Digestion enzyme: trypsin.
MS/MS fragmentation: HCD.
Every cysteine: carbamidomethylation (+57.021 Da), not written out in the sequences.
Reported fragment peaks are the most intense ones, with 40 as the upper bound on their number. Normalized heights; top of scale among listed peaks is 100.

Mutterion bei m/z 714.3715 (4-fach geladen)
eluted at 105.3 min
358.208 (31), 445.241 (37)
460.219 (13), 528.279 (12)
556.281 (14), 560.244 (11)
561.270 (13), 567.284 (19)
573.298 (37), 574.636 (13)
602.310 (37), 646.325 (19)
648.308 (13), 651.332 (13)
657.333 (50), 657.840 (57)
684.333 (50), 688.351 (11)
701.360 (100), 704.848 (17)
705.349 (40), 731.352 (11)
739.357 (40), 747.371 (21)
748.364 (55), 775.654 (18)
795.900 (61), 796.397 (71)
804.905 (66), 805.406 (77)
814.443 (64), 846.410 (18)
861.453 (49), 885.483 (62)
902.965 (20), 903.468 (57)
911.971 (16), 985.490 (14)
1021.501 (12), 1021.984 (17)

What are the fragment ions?
358.208 [y3], 445.241 [y4], 460.219 [internal M[Oxidation]AIQ], 556.281 [y5-NH3], 560.244 [b5], 567.284 [y10++], 573.298 [y5], 574.636 [b15+++], 648.308 [b11++], 657.333 [b17+++], 684.333 [y6-NH3], 688.351 [b6], 701.360 [y6], 704.848 [b12++], 739.357 [b13-H2O++], 748.364 [b13++], 795.900 [b14-H2O++], 796.397 [b14-NH3++], 804.905 [b14++], 805.406 [b14++ isotope], 814.443 [y7], 861.453 [b15++], 885.483 [y8], 902.965 [b16-H2O++], 911.971 [b16++], 985.490 [b17++]

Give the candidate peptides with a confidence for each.
SYTHAKPPYSYISLITM[Oxidation]AIQQSPNK
Estimated confidence: 0.90

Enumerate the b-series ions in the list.
b5, b6, b11, b12, b13, b14, b15, b16 and b17.

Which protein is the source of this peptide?
Hepatocyte nuclear factor 3-beta (FOXA2, Q9Y261), residues 154 to 178.

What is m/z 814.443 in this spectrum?
The ion y7 gives the peak at m/z 814.443; it corresponds to the last 7 residues (IQQSPNK), charge 1+.

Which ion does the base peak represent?
Assignment for m/z 701.360: y6, i.e. the last 6 residues (QQSPNK), charge 1+.